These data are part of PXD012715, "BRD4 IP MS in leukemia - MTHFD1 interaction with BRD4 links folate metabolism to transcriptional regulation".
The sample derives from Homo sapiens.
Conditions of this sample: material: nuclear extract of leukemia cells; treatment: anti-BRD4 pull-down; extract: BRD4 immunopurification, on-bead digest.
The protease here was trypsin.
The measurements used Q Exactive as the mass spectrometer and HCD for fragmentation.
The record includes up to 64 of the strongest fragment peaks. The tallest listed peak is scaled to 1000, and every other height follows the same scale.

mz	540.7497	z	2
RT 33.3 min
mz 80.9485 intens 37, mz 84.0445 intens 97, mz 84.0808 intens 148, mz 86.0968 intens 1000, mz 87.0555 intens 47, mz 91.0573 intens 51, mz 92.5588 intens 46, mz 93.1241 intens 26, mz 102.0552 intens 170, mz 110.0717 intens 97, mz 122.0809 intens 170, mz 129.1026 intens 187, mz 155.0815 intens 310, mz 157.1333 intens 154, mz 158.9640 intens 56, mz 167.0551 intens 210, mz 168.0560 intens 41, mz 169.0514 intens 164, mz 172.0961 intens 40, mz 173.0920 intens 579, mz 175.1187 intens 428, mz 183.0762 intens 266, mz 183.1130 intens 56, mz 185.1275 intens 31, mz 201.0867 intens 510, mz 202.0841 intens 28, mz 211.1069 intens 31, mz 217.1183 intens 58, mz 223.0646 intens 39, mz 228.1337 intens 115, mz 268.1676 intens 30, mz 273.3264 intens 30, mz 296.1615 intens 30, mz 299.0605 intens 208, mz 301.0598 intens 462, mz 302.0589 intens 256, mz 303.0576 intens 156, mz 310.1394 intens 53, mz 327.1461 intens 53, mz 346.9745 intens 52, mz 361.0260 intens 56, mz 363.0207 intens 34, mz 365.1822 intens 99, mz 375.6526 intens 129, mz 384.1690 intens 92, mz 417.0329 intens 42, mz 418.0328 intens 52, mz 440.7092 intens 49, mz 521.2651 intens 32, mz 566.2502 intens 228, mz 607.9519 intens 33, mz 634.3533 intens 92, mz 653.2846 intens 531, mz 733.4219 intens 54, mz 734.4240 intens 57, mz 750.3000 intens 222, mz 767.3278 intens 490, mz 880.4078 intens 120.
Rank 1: EALNSC[Methylthio]NKR (very strong)
Modifications: methylthio (MMTS) blocking on C6
Chemical formula: C41H73N15O15S2
Calculated monoisotopic mass: 1079.4852 Da
Matched intensity: 62%
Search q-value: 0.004
Peak identities:
E-H2O immonium 84.0445
K-NH3 immonium 84.0808
L/I immonium 86.0968
N immonium 87.0555
a1+ 102.0552
AL-CO internal 157.1333
a2+ 173.0920
y1+ 175.1187
b2-H2O+ 183.0762
AL internal 185.1275
b2+ 201.0867
NS internal 202.0841
LN internal 228.1337
b3-H2O+ 296.1615
y5++ 327.1461
y6-NH3++ 375.6526
y6++ 384.1690
y7++ 440.7092
y4+ 566.2502
y5+ 653.2846
y6-NH3+ 750.3000
y6+ 767.3278
y7+ 880.4078